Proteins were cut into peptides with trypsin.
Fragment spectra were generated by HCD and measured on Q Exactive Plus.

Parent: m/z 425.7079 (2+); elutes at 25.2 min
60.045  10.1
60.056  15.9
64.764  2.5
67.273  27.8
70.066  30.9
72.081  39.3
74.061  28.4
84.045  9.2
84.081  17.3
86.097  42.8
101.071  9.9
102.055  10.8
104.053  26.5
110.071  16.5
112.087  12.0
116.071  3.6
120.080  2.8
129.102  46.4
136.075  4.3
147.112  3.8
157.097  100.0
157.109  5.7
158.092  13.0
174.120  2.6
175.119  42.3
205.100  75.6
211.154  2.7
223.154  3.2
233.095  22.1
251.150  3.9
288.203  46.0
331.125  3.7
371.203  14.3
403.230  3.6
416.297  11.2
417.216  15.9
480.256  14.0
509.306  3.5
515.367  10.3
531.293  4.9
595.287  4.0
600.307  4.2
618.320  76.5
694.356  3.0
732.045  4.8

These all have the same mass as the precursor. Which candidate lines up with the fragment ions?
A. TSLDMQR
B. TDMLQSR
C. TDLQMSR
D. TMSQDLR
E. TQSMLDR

D - TMSQDLR.

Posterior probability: 99%
Matched peaks: 60.045 immonium S | 74.061 a1 | 84.045 immonium Q-NH3 | 86.097 immonium L/I | 101.071 immonium Q | 104.053 immonium M | 112.087 immonium R-NH3 | 157.109 y1-H2O | 158.092 y1-NH3 | 175.119 y1 | 205.100 a2 | 233.095 b2 | 288.203 y2 | 331.125 internal SQD | 403.230 y3 | 531.293 y4 | 600.307 y5-H2O | 618.320 y5